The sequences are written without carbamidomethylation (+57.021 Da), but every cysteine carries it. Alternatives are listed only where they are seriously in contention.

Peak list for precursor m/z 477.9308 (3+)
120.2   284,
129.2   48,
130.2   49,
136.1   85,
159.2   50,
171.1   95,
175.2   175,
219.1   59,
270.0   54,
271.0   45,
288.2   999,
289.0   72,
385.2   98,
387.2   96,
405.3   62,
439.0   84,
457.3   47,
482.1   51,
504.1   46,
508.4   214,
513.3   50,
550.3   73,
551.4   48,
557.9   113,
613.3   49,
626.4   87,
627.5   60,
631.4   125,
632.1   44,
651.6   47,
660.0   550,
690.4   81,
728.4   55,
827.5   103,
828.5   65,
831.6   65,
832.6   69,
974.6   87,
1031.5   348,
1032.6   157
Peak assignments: [(175.2, "y(1)"), (288.2, "y(2)"), (613.3, "y(5)"), (508.4, "y(8)++"), (557.9, "y(9)++"), (631.4, "y(10)++"), (660.0, "y(11)++"), (171.1, "b(2)"), (385.2, "y(6)++ or y(3)-H2O"), (120.2, "immonium F")]
Peptide call: IGFVMDRPIDLR, 99%
Mods: none
Molecular formula: C64H106N18O17S
Theoretical neutral mass: 1430.7704 Da
Precursor mass error: +0.1 ppm
Intensity explained: 54%
Bonds covered: 7 of 11
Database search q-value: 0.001
Source protein: EAL domain-containing protein (KEC54_01995, A0AAX3WGE2)
Order not shown by the fragments: M5-R7, P8-D10

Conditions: In terms of species, the sample is from Methylorubrum extorquens PA1. The sample: strain: PA1; material: bacterial cells. Protease: trypsin. Recorded with HCD fragmentation (instrument: Orbitrap Fusion). Fragments were measured at unit resolution, so match them within 0.5 m/z.